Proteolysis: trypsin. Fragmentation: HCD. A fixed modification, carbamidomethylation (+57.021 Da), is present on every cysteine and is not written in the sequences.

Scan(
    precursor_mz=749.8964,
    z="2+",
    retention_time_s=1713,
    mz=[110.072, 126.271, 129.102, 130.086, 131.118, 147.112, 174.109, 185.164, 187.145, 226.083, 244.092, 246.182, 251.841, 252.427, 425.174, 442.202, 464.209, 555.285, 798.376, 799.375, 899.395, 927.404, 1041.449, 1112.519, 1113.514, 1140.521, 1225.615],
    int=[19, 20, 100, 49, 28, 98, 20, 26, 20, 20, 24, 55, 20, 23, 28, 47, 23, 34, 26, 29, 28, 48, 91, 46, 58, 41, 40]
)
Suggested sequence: [Formyl]-RQEINEENVIVK [85%]
Precursor error: -0.3 ppm
Fragment ions: 129.102 is y1-H2O, 130.086 is y1-NH3, 147.112 is y1, 226.083 is internal-NE-H2O, 244.092 is internal-NE, 246.182 is y2, 425.174 is b3-NH3, 442.202 is b3, 464.209 is b7++, 555.285 is b4, 798.376 is b6, 927.404 is b7, 1041.449 is b8, 1112.519 is a9, 1113.514 is a9 13C, 1140.521 is b9